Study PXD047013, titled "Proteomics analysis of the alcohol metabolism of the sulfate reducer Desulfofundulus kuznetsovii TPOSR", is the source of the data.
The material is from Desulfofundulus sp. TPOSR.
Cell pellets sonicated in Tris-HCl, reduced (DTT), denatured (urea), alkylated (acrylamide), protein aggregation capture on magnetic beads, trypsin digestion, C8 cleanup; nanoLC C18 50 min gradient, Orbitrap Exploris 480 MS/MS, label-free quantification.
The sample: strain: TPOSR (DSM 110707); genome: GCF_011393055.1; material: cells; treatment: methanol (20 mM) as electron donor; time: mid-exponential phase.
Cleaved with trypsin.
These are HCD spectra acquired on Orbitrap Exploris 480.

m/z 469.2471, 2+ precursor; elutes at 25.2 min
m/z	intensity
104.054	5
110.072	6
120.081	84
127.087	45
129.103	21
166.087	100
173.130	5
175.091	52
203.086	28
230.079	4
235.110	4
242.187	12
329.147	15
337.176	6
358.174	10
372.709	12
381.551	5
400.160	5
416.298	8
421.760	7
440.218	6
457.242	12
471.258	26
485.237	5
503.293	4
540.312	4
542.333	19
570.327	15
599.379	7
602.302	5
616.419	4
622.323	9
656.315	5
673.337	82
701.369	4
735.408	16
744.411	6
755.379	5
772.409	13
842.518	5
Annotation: {"166.087": "y1", "622.323": "y5", "735.408": "y6", "203.086": "b2", "673.337": "b6", "337.176": "b6++", "772.409": "b7", "656.315": "b6-NH3", "755.379": "b7-NH3", "175.091": "a2", "744.411": "a7", "230.079": "int ND", "242.187": "int LK", "329.147": "int NDV", "358.174": "int KND", "457.242": "int KNDV", "471.258": "int LKND", "104.054": "M immonium", "120.081": "F immonium"}
Best hit: AMLKNDVF
Certainty: high
Lower-ranked matches: n/a
PTMs: none
Calculated mass: 936.4739 Da
Precursor error: +6.1 ppm
Share of listed intensity explained: 71%
Bonds covered: 4 of 7
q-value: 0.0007
Measured neutral mass: 936.480 Da